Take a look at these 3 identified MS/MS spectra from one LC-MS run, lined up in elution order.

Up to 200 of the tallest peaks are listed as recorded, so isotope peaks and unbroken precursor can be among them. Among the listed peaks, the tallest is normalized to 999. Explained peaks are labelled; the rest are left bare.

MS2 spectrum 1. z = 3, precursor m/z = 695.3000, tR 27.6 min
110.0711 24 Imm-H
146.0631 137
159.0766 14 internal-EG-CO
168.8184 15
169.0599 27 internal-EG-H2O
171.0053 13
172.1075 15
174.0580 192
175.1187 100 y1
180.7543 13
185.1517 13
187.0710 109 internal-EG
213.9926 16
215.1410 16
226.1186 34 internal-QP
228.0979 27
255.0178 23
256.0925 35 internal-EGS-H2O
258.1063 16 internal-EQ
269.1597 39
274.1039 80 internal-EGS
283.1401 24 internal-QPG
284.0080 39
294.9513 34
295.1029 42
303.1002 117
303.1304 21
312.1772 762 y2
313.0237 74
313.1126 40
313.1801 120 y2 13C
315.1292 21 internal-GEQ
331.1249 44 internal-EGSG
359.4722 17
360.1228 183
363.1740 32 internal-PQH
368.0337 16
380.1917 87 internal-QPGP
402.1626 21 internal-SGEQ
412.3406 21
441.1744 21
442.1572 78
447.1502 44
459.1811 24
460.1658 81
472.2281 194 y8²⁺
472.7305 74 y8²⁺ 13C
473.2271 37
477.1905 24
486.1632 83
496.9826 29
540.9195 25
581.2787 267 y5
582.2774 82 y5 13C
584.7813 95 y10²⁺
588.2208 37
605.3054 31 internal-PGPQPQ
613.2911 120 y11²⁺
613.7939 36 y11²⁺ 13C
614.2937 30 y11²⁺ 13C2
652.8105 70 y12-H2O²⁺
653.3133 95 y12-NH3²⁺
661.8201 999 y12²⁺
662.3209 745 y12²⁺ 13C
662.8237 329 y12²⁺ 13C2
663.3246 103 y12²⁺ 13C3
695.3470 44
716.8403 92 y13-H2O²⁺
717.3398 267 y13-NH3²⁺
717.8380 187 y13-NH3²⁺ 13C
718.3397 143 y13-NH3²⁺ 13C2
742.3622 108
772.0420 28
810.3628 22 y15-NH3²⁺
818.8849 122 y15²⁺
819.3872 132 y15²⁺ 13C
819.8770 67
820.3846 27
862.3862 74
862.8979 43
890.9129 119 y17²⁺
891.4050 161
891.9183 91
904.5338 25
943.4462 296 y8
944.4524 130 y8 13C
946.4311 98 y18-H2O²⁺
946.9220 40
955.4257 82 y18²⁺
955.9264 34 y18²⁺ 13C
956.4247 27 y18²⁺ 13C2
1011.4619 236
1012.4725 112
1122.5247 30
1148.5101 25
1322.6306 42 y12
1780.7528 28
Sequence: (carb)-MEGSGEQPGPQPQHPGDHR
Assignment confidence: near certain, 99%
Mods: carbamylation on the N-terminus
Monoisotopic mass: 2082.8926 Da
Protein: tRNA (adenine(58)-N(1))-methyltransferase non-catalytic subunit TRM6 (TRMT6, Q9UJA5)
Taxon: Homo sapiens
Order taken from the database: G3-S4, G5-Q7, P10-Q11, P12-H14, P15-D17

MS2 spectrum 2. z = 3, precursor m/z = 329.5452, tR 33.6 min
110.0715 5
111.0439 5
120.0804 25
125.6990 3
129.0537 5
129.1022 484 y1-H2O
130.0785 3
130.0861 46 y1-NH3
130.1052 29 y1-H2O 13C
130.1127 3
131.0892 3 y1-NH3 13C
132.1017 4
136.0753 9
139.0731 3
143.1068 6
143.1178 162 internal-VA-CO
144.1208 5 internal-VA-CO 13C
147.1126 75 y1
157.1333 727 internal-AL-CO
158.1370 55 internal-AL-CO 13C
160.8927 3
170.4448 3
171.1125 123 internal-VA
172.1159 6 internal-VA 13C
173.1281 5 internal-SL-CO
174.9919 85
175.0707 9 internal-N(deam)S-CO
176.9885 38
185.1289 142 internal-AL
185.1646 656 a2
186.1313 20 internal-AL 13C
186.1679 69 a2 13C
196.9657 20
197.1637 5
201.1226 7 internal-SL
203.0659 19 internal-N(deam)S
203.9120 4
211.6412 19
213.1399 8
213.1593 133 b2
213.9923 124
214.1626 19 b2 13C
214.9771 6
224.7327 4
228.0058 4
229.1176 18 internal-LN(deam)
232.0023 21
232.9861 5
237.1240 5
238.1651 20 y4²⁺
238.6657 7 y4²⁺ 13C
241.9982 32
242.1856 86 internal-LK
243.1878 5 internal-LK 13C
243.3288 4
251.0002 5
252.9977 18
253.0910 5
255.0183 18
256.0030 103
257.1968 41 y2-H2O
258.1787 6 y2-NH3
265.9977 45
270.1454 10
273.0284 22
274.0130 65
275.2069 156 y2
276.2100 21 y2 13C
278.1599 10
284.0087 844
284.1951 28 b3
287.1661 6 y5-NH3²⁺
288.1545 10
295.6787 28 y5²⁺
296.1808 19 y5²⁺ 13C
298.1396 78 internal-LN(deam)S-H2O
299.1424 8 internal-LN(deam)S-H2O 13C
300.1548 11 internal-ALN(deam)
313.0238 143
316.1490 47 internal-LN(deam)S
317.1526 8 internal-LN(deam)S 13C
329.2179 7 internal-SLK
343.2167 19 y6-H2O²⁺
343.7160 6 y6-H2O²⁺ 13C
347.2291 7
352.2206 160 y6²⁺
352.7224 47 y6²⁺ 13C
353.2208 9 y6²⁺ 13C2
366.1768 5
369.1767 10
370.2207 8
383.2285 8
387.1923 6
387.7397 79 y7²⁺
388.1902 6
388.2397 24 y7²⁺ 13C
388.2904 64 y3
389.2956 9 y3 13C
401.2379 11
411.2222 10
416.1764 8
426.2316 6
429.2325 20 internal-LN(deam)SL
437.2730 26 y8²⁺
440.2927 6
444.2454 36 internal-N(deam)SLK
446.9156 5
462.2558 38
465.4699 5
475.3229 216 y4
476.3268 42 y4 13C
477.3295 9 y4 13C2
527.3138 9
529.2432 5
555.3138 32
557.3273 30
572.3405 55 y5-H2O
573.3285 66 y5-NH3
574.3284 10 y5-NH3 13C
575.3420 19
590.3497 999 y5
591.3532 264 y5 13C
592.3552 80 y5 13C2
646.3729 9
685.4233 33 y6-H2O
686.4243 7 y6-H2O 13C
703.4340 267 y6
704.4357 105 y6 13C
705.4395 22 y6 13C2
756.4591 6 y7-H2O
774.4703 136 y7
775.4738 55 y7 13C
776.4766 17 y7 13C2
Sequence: LVALN(deam)SLKK
Assignment confidence: near certain, 99%
Mods: deamidation on N5
Monoisotopic mass: 985.6172 Da
Protein: Volume-regulated anion channel subunit LRRC8E (LRRC8E, Q6NSJ5)
Taxon: Homo sapiens
Order taken from the database: none

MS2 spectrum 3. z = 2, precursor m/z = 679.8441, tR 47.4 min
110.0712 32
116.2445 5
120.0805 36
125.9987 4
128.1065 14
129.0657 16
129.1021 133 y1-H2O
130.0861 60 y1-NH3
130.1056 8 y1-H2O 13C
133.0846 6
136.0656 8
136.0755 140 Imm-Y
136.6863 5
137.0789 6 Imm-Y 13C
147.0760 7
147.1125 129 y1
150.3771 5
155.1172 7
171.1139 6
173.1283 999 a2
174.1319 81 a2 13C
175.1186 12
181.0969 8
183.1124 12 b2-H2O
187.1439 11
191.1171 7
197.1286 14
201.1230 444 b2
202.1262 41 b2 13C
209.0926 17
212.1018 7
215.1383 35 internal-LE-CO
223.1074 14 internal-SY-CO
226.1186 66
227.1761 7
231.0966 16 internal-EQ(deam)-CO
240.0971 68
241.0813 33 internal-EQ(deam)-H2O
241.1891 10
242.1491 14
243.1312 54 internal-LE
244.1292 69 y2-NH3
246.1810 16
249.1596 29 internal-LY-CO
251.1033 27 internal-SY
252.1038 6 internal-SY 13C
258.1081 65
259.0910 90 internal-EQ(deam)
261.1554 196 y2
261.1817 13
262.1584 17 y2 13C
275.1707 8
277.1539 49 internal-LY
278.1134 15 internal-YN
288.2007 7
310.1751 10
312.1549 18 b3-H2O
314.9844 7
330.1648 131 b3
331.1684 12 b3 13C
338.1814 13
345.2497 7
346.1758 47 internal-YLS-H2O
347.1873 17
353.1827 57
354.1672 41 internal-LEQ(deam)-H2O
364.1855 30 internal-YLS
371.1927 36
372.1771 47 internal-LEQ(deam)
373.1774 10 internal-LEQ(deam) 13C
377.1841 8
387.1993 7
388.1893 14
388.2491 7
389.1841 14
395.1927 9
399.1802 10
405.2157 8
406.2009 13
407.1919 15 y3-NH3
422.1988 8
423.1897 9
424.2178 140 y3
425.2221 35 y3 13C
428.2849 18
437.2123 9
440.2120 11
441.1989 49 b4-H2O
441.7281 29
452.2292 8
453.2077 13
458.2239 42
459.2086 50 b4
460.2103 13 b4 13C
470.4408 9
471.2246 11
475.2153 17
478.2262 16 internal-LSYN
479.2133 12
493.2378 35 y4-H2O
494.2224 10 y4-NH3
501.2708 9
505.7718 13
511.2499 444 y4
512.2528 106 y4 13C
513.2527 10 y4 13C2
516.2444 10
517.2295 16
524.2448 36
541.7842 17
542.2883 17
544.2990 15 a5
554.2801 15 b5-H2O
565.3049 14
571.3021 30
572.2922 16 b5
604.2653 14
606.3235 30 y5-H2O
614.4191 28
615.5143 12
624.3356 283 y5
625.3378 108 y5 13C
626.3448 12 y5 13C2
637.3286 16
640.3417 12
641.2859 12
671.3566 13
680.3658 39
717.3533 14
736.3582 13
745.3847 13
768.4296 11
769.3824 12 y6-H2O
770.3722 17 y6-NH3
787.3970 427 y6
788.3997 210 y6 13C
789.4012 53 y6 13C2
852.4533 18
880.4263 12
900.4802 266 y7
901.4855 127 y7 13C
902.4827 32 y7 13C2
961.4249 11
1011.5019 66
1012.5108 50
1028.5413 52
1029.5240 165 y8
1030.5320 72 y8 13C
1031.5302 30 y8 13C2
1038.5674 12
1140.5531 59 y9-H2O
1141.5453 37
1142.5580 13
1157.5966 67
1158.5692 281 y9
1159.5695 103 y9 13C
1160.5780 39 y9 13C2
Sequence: SLEQ(deam)LYLSYNK
Assignment confidence: near certain, 99%
Mods: deamidation on Q4
Monoisotopic mass: 1357.6765 Da
Protein: Volume-regulated anion channel subunit LRRC8E (LRRC8E, Q6NSJ5)
Taxon: Homo sapiens
Order taken from the database: S1-L2

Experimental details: organism=Homo sapiens. Digestion protease: trypsin. Ions fragmented via HCD.